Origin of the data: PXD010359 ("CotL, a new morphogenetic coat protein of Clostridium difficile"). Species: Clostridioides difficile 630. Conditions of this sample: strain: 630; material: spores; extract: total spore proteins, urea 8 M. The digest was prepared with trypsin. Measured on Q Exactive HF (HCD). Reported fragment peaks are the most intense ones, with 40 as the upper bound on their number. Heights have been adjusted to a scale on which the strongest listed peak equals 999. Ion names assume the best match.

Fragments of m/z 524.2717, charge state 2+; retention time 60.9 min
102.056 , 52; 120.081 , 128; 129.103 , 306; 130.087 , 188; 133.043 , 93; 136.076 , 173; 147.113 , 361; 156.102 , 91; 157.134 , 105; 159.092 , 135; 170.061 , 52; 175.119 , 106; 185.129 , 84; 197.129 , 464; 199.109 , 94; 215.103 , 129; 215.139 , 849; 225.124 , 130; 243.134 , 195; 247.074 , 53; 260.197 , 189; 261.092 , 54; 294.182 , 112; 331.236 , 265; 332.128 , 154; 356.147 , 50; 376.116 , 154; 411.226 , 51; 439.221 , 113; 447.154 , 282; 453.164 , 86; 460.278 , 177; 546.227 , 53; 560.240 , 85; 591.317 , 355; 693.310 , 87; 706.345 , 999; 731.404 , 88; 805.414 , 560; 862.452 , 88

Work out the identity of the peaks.
a1+ 102.056; y1-H2O+ 129.103; y1-NH3+ 130.087; y1+ 147.113; internal AL-CO 157.134; internal AL 185.129; internal VD 215.103; a2+ 215.139; b2-H2O+ 225.124; b2+ 243.134; internal DM 247.074; y2+ 260.197; internal ME 261.092; y3+ 331.236; internal MEA 332.128; internal DME 376.116; b4-H2O+ 439.221; internal DMEA 447.154; y4+ 460.278; y5+ 591.317; y6+ 706.345; y7+ 805.414

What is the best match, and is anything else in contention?
ELVDMEALK [very high]

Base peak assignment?
The m/z 706.345 peak is y6+, meaning the last 6 residues (DMEALK), charge 1+.